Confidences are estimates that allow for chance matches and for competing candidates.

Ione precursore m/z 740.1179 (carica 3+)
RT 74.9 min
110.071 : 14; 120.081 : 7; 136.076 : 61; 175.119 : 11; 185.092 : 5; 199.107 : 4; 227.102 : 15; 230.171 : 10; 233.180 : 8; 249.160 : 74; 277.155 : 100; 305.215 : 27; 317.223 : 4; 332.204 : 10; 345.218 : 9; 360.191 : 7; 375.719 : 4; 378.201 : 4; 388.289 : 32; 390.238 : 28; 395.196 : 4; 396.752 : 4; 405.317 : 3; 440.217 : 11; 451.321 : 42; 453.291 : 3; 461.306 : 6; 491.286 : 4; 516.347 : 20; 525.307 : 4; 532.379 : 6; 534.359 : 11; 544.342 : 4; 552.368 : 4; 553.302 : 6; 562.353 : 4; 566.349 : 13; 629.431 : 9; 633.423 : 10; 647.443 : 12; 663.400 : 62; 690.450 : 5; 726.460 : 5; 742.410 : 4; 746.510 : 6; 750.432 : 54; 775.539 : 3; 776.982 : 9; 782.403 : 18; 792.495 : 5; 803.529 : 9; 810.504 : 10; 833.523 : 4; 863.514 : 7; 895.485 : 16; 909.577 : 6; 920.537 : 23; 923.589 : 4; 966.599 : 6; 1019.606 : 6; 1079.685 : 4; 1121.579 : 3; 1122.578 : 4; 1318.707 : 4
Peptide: IYLYLTK(+304.21)VGISPDK(+304.21) - firm, 99%
PTMs: a TMTpro tag on K7 and a TMTpro tag on K14
Elemental formula: C93[13C]14H174N18[15N]4O27
Calculated monoisotopic mass: 2217.3270 Da
Precursor mass error: +2.2 ppm
Share of listed intensity explained: 74%
From protein: Glycine--tRNA ligase (GARS1, P41250)
Protein's organism: Homo sapiens
Precursor neutral mass: 2217.332 Da
Stretches of unproven order: I1-Y2
Assigned peaks:
| m/z | ion |
|---|---|
| 277.155 | b2 |
| 249.160 | a2 |
| 663.400 | y3 |
| 136.076 | Imm-Y |
| 750.432 | y4 |
| 451.321 | y1 |
| 390.238 | b3 |
| 305.215 | tag ion |
| 920.537 | y6 |
| 516.347 | internal-TK(+304.21)-H2O |
| 566.349 | y2 |
| 647.443 | internal-LTK(+304.21) |
| 534.359 | internal-TK(+304.21) |
| 440.217 | internal-YLY |
| 332.204 | y3++ |
| 810.504 | internal-YLTK(+304.21) |
| 633.423 | internal-TK(+304.21)V |
| 629.431 | internal-LTK(+304.21)-H2O |
| 776.982 | y9++ |
| 863.514 | y5 |
| 360.191 | internal-YLT-H2O |
| 746.510 | internal-LTK(+304.21)V |
| 1019.606 | y7 |
| 553.302 | b4 |
| 532.379 | internal-K(+304.21)V |
| 690.450 | internal-TK(+304.21)VG |
| 726.460 | y8++ |
| 185.092 | internal-SP |
| 375.719 | y4++ |
| 378.201 | internal-YLT |
| 833.523 | y10++ |
| 525.307 | a4 |
| 491.286 | internal-LYLT |

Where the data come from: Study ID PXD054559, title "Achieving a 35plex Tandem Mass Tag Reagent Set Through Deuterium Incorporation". The sample material stems from Homo sapiens. Conditions of this sample: material: cells. The digesting enzyme was trypsin. Frag. method: HCD.